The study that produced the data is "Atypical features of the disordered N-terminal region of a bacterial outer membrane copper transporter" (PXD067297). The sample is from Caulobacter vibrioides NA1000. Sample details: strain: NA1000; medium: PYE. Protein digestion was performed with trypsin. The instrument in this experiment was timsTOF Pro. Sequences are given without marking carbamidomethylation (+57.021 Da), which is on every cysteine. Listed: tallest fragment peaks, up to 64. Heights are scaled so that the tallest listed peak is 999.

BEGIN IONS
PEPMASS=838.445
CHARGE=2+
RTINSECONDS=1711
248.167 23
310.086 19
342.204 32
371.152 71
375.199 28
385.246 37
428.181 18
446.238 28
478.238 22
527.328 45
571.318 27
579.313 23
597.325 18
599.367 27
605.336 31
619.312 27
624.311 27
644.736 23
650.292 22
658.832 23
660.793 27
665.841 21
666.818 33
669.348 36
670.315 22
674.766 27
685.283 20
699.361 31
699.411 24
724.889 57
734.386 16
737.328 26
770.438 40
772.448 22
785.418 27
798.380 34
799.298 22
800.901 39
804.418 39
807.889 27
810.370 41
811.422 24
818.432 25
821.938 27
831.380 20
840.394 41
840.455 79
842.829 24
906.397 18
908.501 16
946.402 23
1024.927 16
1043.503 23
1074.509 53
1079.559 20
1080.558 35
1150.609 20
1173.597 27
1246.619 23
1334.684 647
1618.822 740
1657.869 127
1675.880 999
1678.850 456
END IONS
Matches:
#1 VEIPSAN(+0.98)GHATAPALAR, probability 70%
Fragment annotation:
b3	342.204
y5	527.328
b6-H2O	579.313
b6	597.325
y13 2+	619.312
y14-H2O 2+	658.832
y7	699.411
y8	770.438
y11	1079.559
y12	1150.609
b13	1246.619
y14	1334.684
precursor	1675.880